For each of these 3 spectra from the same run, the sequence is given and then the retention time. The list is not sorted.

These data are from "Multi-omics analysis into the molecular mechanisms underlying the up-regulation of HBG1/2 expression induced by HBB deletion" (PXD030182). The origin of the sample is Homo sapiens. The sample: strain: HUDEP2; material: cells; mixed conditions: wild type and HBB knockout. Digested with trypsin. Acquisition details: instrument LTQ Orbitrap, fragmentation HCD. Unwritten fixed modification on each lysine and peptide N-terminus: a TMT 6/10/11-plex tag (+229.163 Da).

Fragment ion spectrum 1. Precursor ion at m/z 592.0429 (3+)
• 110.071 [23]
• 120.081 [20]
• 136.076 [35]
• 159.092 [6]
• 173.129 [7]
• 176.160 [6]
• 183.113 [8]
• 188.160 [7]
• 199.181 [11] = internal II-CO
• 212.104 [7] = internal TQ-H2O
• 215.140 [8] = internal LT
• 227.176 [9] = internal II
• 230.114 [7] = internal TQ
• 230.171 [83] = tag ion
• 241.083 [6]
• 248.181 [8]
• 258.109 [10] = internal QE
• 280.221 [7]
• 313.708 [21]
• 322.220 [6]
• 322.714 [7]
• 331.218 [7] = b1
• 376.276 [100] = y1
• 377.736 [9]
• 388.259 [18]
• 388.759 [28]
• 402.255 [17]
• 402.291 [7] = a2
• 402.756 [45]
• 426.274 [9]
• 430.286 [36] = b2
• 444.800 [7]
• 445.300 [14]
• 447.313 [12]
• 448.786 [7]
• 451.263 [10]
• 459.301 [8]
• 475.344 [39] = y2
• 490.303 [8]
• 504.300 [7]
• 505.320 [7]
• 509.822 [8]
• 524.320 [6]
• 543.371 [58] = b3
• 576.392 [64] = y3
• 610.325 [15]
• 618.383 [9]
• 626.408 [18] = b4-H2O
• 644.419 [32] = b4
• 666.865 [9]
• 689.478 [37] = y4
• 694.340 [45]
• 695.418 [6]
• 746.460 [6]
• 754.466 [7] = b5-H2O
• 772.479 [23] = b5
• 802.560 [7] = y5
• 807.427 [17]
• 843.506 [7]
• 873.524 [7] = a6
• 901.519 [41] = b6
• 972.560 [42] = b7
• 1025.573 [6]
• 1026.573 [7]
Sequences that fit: {"TVLTQEAIITVK": "99%"}
Eluted at 96.5 min

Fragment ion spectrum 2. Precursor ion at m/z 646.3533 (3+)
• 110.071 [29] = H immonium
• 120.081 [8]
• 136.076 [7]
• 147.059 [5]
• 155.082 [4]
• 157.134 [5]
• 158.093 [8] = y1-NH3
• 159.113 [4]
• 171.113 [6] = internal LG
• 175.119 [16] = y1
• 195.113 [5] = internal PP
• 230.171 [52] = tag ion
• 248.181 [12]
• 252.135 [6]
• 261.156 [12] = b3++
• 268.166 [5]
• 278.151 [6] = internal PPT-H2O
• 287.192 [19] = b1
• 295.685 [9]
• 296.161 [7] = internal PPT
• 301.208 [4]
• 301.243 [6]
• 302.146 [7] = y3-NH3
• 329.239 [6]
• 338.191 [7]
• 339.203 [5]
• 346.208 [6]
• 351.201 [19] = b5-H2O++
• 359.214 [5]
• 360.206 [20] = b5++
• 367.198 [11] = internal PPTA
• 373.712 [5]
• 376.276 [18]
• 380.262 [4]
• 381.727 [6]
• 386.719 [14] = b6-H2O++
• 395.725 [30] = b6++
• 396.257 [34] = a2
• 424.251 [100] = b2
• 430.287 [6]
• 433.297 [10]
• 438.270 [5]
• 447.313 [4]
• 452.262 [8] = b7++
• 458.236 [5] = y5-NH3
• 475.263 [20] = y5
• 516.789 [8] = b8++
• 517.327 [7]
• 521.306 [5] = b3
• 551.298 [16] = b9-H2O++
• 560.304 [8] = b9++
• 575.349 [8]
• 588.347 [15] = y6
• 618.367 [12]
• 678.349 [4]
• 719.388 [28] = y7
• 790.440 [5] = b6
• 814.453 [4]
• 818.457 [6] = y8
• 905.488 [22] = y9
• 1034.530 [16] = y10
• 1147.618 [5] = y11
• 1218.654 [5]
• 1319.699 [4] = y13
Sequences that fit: {"GHPPTALESVMLGVGSR": "99%"}
Eluted at 87.8 min

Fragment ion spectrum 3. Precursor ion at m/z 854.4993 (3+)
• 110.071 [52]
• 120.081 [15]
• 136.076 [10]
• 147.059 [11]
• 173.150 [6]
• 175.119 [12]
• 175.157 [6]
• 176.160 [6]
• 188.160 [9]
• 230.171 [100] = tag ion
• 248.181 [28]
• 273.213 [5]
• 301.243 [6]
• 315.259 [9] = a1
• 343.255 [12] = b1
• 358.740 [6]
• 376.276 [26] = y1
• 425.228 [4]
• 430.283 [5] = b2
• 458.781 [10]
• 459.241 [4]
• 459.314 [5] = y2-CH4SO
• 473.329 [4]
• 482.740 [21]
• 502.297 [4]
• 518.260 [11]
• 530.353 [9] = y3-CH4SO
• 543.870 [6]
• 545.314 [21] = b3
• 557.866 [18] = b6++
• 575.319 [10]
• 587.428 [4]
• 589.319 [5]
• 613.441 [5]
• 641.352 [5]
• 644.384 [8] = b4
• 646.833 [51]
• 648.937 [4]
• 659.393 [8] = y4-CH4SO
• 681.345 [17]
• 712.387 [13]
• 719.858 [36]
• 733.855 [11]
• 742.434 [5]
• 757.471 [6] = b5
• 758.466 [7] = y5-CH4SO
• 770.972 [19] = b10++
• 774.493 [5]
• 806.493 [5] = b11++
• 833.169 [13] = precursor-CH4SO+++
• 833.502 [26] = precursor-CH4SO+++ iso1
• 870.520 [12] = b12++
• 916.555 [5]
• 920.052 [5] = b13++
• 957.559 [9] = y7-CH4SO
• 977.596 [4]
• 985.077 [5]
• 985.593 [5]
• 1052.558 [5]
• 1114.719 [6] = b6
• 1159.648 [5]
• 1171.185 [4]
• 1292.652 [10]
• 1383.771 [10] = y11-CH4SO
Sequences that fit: {"LSDVLKPLTDAQVEAM[Oxidation]K": "99%"}
Eluted at 104.8 min